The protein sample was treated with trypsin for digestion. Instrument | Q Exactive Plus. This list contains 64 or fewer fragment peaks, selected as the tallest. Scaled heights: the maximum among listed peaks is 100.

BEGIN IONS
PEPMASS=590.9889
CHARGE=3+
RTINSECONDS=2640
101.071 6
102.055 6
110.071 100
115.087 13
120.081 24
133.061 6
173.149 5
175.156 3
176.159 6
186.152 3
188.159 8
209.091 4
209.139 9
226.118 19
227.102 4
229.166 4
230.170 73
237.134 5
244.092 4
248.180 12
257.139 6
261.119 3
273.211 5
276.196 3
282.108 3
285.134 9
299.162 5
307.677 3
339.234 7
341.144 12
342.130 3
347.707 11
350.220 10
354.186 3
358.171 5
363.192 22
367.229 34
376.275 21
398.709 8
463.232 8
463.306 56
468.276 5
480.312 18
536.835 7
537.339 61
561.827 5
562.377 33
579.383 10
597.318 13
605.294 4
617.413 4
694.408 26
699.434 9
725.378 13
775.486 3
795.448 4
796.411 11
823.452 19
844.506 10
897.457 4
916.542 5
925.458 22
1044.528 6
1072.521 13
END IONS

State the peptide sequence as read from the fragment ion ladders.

For precursor m/z 590.9889 and charge 3+: neutral mass 1769.945 Da.

y series from the C-terminal end, starting value H2O + H+ (19.018):
y1 376.275: +357.257 = K(+229.16)
y2 463.306: +87.031 = S
y3 562.377: +99.071 = V
y4 699.434: +137.057 = H
Last y ion to whole peptide (MH+): 1071.52 = a gap (residues unknown)

b ions in order from the N-terminus, measured from a proton (1.007):
b1 367.229: +366.222 = H with the terminal +229.16
b2 468.276: +101.047 = T
b3 597.318: +129.042 = E
b4 725.378: +128.060 = Q
b5 796.411: +71.033 = A
b6 925.458: +129.047 = E
b7 1072.521: +147.063 = F

The matched peptide reads (+229.16)-HTEQAEFHVSK(+229.16) and has a calculated mass of 1769.947 Da.

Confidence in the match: secure
Matched peaks: 376.275 [y1 +K(+229.16)] | 463.306 [y2 +S] | 562.377 [y3 +V] | 699.434 [y4 +H] | 350.220 [y4²⁺] | 367.229 [b1 +(+229.16)-H] | 468.276 [b2 +T] | 597.318 [b3 +E] | 299.162 [b3²⁺] | 725.378 [b4 +Q] | 363.192 [b4²⁺] | 796.411 [b5 +A] | 398.709 [b5²⁺] | 925.458 [b6 +E] | 463.232 [b6²⁺] | 1072.521 [b7 +F] | 605.294 [b8²⁺ +H] | 354.186 [b4-H2O²⁺] | 339.234 [a1] | 897.457 [a6] | 1044.528 [a7] | 209.139 [int. HV-CO] | 237.134 [int. HV] | 257.139 [int. FH-CO] | 285.134 [int. FH] | 101.071 [immonium Q] | 102.055 [immonium E] | 110.071 [immonium H] | 120.081 [immonium F] | 230.170 [whole tag]